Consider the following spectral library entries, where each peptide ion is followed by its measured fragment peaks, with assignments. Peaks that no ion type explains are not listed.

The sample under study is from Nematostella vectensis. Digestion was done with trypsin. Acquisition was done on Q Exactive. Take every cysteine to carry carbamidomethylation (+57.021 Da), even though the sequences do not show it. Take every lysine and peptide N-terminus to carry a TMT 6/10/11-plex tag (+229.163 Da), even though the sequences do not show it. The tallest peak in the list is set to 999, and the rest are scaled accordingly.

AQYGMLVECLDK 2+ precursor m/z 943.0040
133.043	56	imm. C(cam)
136.075	72	imm. Y
230.169	999	whole tag
273.211	127	a1
301.206	184	b1
376.274	674	y1
401.269	59	a2
429.264	244	b2
491.300	82	y2
564.332	91	a3
592.328	117	b3
604.383	48	y3
649.349	119	b4
752.396	74	a5
764.416	103	y4
780.387	178	b5
893.465	275	b6
992.534	219	b7
1105.607	82	y7
1121.585	96	b8
1281.613	60	b9
1293.672	92	y9
1456.730	88	y10
1509.717	154	b11
Confidence: 99%